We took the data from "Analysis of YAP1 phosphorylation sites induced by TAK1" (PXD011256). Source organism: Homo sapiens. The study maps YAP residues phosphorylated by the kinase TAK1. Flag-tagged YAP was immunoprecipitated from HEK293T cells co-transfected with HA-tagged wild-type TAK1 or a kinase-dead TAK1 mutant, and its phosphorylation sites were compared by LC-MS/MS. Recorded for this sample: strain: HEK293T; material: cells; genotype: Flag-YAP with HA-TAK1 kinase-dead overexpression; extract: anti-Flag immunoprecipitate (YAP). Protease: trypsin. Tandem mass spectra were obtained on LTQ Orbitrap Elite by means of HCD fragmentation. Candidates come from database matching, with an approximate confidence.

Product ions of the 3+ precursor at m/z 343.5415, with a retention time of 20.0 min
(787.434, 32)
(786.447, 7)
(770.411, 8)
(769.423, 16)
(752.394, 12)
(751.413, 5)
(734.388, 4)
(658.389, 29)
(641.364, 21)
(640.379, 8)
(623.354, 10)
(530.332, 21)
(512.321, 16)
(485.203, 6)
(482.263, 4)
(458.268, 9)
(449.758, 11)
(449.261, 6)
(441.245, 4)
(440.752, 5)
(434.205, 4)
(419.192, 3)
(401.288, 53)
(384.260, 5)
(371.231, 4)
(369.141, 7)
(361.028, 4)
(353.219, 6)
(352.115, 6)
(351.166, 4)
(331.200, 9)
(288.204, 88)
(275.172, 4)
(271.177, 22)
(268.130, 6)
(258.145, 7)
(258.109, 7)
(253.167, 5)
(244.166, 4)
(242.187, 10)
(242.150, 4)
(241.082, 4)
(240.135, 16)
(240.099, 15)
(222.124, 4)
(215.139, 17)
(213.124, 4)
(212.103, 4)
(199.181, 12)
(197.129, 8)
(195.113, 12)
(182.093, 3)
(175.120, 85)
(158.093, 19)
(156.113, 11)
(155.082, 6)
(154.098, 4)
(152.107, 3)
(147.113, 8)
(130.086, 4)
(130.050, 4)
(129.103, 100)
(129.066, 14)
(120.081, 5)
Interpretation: KLEEQILR [95%]
Modifications: none; Elemental formula: C45H81N13O14; Theoretical neutral mass: 1027.6026 Da; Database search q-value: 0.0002; Protein match: PAXIP1-associated glutamate-rich protein 1 (PAGR1, Q9BTK6); Protein positions: 213-220; Protein's organism: Homo sapiens
Ion assignments:
y2: 288.204
y1: 175.120
y3: 401.288
y6: 787.434
y5: 658.389
y2-NH3: 271.177
y5-NH3: 641.364
y1-NH3: 158.093
y6-H2O: 769.423
y4-NH3: 512.321
int. EQ-H2O: 240.099
b2: 242.187
y6-NH3: 770.411
y5-H2O: 640.379
int. EQ: 258.109
b3-H2O: 353.219
y3-NH3: 384.260
b3: 371.231
int. QI: 242.150
b4-H2O: 482.263